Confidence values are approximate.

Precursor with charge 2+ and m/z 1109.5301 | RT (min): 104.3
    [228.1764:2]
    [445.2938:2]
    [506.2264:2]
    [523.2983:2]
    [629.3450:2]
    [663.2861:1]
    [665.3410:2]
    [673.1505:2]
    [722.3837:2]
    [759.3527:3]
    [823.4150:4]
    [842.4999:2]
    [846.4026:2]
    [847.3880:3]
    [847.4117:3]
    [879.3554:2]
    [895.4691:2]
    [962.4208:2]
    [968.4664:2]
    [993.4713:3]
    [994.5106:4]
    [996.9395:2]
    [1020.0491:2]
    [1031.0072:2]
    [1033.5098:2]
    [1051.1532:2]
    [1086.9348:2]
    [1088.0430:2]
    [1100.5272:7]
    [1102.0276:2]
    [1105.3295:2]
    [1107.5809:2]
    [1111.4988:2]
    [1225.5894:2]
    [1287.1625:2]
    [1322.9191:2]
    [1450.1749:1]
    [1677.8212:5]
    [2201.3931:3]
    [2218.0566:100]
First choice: ILATC[+57.0215]ADTFETTATAEFEVK
Confidence in the match: uncertain, 60%
Lower-ranked matches: none of these (uncertain, 40%)
What each peak is:
y6: 722.38
y7: 823.42
y11: 1225.59
b8: 846.40
b9: 993.47
parent-H2O^2: 1100.53
parent: 2218.06

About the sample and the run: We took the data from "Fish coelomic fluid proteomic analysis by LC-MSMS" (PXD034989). The digestion used trypsin. Spectrometer: timsTOF Pro.